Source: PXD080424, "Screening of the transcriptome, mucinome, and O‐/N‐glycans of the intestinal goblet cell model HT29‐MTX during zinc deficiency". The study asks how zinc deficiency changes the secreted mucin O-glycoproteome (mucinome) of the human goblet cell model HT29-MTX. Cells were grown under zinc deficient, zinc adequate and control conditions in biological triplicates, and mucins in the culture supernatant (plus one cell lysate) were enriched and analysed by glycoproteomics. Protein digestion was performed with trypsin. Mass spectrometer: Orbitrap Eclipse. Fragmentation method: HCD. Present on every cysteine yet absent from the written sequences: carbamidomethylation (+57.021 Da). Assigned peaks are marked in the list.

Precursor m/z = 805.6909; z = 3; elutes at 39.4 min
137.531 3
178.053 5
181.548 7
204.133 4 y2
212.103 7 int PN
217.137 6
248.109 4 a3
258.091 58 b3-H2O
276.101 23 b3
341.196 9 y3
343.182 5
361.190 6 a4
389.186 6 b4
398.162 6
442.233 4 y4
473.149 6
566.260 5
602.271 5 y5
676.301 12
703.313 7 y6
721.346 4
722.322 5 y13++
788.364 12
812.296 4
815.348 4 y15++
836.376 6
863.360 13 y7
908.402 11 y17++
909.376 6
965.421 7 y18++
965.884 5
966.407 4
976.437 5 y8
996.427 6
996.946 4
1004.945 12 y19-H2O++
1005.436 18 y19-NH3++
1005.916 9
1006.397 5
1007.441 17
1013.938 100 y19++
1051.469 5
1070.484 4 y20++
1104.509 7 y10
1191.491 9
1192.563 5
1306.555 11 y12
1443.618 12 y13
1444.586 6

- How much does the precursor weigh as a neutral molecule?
  Taking the proton mass 1.00728 off the m/z and then multiplying by 3 gives 2414.051 Da.

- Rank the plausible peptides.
  GSMIPNGESVHDSGAICTCTHGK
Reliability: 99%
Close rivals: n/a

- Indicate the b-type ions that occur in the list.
  b3 and b4.

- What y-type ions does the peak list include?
  y2, y3, y4, y5, y6, y7, y8, y10, y12, y13, y15, y17, y18, y19 and y20.

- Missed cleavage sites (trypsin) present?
  None present.